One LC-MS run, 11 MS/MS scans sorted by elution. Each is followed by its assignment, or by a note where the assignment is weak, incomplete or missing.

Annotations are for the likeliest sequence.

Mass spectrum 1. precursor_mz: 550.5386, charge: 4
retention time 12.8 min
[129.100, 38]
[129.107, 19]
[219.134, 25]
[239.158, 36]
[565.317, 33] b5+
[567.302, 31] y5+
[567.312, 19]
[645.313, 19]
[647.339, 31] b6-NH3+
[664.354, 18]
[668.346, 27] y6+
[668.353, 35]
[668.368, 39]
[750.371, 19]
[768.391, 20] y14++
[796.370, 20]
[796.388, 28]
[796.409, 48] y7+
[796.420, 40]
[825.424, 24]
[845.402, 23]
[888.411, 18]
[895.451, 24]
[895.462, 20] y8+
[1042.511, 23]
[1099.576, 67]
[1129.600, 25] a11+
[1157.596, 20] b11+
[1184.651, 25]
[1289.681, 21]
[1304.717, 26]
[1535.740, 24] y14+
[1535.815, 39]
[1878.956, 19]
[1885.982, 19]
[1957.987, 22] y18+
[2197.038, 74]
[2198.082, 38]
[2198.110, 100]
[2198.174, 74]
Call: IKADHVSTYAAFVQTHRPTG [probable, 90%]
Precursor mass error: +0.9 ppm

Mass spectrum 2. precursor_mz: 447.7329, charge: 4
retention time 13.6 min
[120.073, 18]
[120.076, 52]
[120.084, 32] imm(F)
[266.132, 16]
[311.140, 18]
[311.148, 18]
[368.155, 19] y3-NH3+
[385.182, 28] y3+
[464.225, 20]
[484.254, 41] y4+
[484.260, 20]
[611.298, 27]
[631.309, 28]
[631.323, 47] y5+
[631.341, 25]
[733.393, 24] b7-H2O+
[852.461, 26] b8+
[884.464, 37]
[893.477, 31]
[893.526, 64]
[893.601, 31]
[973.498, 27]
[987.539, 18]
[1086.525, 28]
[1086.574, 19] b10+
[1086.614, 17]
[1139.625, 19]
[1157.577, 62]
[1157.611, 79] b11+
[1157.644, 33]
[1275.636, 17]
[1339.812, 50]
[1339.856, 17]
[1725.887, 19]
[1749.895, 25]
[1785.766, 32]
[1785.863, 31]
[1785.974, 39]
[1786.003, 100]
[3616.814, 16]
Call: IKADHVSTYAAFVQTH [probable, 90%]
Precursor mass error: +1.3 ppm

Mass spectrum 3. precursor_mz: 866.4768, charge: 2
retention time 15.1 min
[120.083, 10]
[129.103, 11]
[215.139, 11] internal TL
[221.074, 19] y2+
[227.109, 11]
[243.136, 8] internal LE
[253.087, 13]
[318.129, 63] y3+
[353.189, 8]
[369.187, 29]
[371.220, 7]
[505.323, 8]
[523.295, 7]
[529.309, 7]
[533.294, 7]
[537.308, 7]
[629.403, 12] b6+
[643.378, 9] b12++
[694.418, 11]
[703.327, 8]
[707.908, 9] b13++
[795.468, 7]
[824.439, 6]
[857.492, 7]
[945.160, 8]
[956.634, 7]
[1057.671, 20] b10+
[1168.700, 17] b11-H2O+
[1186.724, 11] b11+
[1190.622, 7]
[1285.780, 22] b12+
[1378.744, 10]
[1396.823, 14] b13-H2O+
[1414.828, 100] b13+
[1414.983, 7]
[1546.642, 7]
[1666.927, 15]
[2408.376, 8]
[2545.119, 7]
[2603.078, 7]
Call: KTLTGKTITLEVEPSD [probable, 90%]
Precursor mass error: +5.1 ppm

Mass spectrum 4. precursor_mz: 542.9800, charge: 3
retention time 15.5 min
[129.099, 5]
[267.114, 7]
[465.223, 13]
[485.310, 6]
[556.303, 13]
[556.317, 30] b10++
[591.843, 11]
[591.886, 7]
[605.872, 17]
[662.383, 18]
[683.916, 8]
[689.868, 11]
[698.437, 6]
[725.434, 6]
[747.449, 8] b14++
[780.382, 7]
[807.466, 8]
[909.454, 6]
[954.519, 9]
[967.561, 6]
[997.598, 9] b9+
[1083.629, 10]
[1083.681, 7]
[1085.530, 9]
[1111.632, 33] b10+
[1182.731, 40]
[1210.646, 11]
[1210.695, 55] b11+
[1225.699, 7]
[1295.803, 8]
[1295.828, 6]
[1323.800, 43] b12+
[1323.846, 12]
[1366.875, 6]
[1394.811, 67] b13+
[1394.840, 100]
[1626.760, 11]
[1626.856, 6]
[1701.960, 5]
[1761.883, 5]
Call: RTLLRATNANVIAVD [probable, 90%]
Precursor mass error: -1.9 ppm

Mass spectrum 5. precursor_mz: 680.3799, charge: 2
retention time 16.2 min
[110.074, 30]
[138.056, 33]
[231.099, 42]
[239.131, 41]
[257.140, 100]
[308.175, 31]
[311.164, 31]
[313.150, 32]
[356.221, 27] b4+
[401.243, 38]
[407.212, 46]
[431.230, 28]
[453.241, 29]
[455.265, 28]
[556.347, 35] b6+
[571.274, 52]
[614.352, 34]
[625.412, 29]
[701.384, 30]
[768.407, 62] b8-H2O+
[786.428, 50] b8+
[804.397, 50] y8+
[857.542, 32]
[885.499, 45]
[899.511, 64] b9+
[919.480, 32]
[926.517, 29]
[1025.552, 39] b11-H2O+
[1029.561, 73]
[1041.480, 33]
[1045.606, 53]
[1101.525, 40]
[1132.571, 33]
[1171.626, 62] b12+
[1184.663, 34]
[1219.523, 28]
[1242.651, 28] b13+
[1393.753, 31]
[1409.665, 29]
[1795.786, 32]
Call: GKAVTVETLSGQAV [probable, 90%]
Precursor mass error: +3.5 ppm

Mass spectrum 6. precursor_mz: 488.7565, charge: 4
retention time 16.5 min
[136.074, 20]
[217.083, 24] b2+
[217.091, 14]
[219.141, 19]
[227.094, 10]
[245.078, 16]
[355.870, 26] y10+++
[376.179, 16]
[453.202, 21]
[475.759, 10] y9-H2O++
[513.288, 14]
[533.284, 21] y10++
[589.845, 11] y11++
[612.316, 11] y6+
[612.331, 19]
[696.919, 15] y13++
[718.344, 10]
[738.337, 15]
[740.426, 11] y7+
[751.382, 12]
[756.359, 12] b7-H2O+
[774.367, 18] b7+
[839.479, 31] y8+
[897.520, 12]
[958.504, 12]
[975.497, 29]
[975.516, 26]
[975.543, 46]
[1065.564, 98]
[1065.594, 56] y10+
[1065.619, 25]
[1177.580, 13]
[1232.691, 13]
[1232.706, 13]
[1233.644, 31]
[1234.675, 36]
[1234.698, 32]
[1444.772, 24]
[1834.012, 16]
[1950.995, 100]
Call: SEDEVLTIPEVKVHSGRG [probable, 90%]
Precursor mass error: -2.1 ppm

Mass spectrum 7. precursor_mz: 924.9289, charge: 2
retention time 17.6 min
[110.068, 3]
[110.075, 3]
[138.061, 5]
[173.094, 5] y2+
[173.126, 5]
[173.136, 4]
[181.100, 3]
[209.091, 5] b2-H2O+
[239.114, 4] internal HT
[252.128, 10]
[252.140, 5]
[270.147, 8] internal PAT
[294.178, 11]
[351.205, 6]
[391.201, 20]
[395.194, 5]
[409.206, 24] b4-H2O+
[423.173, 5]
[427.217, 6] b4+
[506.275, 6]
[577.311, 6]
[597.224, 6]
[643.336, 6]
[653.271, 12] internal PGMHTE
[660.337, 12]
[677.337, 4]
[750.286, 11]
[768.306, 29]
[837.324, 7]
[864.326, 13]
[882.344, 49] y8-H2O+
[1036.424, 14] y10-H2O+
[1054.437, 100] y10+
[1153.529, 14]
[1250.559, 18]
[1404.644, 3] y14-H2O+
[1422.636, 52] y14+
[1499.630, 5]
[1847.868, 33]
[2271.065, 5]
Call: EPLSPATVPGMHTEDNPG [possible, 60%]; or another sequence or form [possible, 40%]

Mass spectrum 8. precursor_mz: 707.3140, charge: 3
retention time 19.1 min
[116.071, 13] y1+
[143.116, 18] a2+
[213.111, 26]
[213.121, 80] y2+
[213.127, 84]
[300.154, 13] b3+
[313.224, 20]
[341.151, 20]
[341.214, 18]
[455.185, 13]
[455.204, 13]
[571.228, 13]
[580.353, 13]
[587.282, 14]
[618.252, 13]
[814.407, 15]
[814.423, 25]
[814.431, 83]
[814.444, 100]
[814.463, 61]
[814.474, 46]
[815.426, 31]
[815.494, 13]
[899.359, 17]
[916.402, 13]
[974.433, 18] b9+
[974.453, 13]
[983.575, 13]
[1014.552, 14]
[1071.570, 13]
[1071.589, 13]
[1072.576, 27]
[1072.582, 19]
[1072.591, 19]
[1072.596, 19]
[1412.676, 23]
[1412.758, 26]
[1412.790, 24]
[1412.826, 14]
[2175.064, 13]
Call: AVEWESSGQPENNYNTTPP [possible, 60%]; or another sequence or form [possible, 40%]

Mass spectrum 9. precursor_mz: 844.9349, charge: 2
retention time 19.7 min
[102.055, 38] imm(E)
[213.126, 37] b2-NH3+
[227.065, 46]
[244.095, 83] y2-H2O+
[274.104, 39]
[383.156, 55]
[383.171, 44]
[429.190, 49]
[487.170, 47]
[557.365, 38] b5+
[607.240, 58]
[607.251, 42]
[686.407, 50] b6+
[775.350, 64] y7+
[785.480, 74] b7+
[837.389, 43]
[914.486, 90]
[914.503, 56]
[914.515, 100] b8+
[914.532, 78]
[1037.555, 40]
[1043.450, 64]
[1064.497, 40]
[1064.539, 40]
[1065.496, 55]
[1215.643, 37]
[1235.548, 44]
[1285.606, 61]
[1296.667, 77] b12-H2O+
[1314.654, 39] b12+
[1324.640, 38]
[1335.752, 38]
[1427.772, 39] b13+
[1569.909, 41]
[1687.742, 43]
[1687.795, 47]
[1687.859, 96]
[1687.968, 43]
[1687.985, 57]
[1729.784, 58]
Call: KTITLEVEPSDTIEN [probable, 90%]
Precursor mass error: +2.2 ppm

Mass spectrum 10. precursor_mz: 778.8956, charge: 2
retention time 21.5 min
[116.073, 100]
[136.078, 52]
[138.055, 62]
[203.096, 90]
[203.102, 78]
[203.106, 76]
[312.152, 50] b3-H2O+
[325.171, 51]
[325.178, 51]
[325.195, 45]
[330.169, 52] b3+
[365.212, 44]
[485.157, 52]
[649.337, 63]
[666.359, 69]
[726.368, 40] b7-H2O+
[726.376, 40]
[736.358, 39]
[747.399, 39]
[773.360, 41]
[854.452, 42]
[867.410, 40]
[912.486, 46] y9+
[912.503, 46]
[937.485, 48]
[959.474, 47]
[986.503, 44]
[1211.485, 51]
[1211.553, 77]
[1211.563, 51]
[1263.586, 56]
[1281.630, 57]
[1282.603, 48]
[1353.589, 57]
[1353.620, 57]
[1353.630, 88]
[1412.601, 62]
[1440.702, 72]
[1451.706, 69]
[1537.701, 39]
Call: EVTEVSVGANPVQVE [possible, 60%]; or another sequence or form [possible, 40%]

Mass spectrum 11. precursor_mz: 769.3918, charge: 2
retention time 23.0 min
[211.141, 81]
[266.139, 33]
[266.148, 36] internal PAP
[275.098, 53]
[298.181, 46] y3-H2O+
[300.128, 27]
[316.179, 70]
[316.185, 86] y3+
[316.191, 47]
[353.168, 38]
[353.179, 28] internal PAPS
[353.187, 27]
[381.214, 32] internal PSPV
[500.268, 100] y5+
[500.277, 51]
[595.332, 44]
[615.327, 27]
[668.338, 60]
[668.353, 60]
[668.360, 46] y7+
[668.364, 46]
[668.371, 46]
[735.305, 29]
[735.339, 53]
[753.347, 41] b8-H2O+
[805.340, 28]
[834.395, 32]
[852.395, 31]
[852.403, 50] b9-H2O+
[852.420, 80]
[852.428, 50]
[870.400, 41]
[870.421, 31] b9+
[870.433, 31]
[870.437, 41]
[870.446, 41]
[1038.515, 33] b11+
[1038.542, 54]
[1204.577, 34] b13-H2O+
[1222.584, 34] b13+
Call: DPSPVSSTVPAPSPLS [possible, 60%]; or another sequence or form [possible, 40%]

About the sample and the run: Origin (species): Homo sapiens. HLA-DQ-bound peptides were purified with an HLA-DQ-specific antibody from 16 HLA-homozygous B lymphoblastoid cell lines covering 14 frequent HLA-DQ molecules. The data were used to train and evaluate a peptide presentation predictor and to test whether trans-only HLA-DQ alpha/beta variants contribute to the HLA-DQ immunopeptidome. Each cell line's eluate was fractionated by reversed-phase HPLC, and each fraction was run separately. HLA-DQ affinity purification with SPVL3 antibody from cell pellets, acid elution, offline C18 RP-HPLC fractionation at pH 2 (2-min fractions), with iRT peptides added; nanoLC C18 gradient, TripleTOF 5600, positive mode IDA with CID. Sample conditions: run type: fraction series; strain: IHW09052; material: HLA-homozygous B lymphoblastoid cells; medium: RPMI with 15% fetal bovine serum and sodium pyruvate; extract: HLA-DQ-bound peptides (SPVL3 antibody affinity eluate); fraction: RP-HPLC fraction 20. No protease digestion was performed before the peptides were measured. Tandem mass spectra were obtained on TripleTOF 5600.